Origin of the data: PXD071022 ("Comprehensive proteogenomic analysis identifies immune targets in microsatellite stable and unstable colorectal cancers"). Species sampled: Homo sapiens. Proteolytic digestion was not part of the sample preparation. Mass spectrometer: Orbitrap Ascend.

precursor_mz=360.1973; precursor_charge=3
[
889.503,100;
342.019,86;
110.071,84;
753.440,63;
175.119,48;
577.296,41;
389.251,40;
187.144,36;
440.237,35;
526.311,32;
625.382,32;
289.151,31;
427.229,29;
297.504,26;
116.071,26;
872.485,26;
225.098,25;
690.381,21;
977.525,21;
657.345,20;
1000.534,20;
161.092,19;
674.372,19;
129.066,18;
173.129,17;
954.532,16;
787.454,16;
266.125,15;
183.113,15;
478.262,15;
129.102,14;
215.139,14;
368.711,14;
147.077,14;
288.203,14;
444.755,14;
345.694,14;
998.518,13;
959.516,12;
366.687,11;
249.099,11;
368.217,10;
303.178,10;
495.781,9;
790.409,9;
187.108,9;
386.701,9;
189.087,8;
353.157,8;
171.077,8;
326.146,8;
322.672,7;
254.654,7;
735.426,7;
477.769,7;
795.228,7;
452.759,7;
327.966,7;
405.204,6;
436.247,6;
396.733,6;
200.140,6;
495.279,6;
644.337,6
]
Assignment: TSHQVHTLR - 0.99
Modified residues: none
Molecular formula: C45H75N17O14
Precursor error: +2.0 ppm
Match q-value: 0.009
Taxon: Homo sapiens
Marked peaks: 175.119 = y1+; 288.203 = y2+; 389.251 = y3+; 526.311 = y4+; 625.382 = y5+; 753.440 = y6+; 297.504 = y7+++; 977.525 = y8+; 189.087 = b2+; 326.146 = b3+; 254.654 = y4-H2O++; 735.426 = y6-H2O+; 368.217 = y6-H2O++; 368.711 = y6-NH3++; 872.485 = y7-H2O+; 959.516 = y8-H2O+; 171.077 = b2-H2O+; 161.092 = a2+; 353.157 = internal SHQ; 110.071 = immonium H